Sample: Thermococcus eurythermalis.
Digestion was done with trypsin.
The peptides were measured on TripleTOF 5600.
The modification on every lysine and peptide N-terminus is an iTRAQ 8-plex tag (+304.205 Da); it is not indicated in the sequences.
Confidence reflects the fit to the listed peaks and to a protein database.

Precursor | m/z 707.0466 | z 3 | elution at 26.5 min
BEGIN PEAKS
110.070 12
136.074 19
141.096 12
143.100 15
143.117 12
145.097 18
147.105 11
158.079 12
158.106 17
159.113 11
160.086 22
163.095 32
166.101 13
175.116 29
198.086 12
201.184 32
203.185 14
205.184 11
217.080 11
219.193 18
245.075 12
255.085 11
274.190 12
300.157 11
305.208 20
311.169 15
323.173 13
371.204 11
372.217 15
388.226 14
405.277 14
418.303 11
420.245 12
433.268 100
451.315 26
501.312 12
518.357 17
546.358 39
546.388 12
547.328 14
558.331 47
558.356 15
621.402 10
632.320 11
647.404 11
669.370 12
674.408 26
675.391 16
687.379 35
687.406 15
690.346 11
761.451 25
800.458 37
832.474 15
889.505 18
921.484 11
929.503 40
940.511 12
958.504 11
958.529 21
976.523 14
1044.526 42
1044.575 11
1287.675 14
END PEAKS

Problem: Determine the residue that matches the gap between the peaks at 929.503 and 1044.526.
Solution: The residue mass of aspartate (D) is 115.027, which matches the gap of 115.023.

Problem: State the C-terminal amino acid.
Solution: R (arginine).

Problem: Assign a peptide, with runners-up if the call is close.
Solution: QIQSAGSVDELEGINVR
P(correct): 0.99

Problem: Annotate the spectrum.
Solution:
175.116 → y1
217.080 → int DE-CO
245.075 → int DE
274.190 → y2
305.208 → tag ion
371.204 → y3-NH3
388.226 → y3
405.277 → a1
433.268 → b1
501.312 → y4
518.357 → a2
546.358 → b2
558.331 → y5
669.370 → y6-H2O
674.408 → b3
687.379 → y6
761.451 → b4
800.458 → y7
832.474 → b5
889.505 → b6
929.503 → y8
958.529 → b7-H2O
976.523 → b7
1044.526 → y9
1287.675 → y12

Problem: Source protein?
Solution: DUF515 domain-containing protein (TEU_02595, A0A097QS71), residues 125 to 141.